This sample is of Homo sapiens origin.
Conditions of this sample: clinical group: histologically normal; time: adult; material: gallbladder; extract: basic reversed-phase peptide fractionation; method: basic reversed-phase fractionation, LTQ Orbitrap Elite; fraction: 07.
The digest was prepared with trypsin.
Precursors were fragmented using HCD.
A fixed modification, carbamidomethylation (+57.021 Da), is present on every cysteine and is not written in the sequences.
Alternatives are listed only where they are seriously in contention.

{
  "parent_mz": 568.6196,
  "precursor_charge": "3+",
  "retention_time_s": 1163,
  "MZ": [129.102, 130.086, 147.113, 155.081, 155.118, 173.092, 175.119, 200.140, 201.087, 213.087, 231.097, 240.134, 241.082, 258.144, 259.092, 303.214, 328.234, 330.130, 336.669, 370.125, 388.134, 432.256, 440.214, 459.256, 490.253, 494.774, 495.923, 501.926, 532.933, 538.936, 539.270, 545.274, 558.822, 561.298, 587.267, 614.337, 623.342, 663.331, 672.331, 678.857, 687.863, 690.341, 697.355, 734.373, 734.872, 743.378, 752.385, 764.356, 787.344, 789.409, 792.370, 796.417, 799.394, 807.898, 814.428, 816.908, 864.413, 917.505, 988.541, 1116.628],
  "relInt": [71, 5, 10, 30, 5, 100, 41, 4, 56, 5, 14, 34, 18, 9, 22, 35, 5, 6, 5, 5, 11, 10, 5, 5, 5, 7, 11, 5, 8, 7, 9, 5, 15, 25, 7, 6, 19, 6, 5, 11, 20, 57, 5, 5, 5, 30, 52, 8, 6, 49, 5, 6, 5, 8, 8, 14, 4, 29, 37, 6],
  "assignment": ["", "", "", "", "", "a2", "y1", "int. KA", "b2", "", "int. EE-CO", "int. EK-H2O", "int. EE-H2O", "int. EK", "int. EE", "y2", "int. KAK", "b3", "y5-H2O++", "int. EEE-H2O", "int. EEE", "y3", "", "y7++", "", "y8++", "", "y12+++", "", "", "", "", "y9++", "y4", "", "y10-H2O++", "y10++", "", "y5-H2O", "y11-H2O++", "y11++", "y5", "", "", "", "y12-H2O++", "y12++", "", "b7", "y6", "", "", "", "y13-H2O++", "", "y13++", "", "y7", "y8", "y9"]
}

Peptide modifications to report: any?
Yes, record deamidation on Q12.

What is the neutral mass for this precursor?
The value is 1702.837 Da, the product of (m/z − 1.00728) and 3.

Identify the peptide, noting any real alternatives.
AEEEEKAKVEEQ(deam)KR (99%)